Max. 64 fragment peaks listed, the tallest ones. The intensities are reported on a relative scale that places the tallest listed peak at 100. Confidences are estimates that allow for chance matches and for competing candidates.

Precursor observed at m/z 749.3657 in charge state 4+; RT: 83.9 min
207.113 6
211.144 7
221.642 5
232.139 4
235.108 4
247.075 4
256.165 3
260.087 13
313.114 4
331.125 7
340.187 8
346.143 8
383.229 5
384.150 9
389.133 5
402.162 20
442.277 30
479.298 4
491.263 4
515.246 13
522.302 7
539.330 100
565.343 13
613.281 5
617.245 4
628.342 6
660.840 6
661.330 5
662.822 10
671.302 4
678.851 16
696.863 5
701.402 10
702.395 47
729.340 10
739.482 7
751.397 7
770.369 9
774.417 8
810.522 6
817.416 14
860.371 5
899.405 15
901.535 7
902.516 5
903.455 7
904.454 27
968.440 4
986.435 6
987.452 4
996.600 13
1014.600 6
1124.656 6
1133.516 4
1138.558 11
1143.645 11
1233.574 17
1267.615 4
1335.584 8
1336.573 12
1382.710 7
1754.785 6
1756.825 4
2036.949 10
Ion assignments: 232.139 (y2); 442.277 (y4); 221.642 (y4++); 539.330 (y5); 702.395 (y6); 817.416 (y7); 904.454 (y8); 1138.558 (y10); 260.087 (b3); 331.125 (b4); 402.162 (b5); 515.246 (b6); 729.340 (b8); 522.302 (y5-NH3); 313.114 (b4-H2O); 384.150 (b5-H2O); 660.840 (b14-H2O++); 661.330 (b14-NH3++); 207.113 (internal SF-CO); 211.144 (internal PL); 235.108 (internal SF); 247.075 (internal DM); 256.165 (internal AAI); 346.143 (internal VDM); 389.133 (internal PMC(cam)); 671.302 (internal PGKPMC(cam))
Sequence: SGDAAIVDMVPGKPMC(cam)VKSFSDYPPLGR
Match probability: 0.90
Chemical formula: C131H208N34O40S3 | Calculated mass: 2993.4449 Da | Error: -3.7 ppm | Explained intensity: 56% | Protein match: Elongation factor 1-alpha (JEQ12_003242, A0A836A1U9) | Position in protein: 371-398 | Taxon: Ovis aries | Measured neutral mass: 2993.434 Da | Residues whose order the peaks leave open: S1-D3, V7-D8, M9-K18, S19-F20, P25-L26, G27-R28

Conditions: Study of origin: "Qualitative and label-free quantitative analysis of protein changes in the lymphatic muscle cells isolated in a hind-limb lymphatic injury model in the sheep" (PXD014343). The sample under study is from Ovis aries. Conditions of this sample: material: primary lymphatic muscle cells (cultured); medium: DMEM high glucose with 10% fetal bovine serum; pooling: cells pooled from three sheep by leg of origin. The peptides come from proteins digested with trypsin. Spectra were acquired on Q Exactive.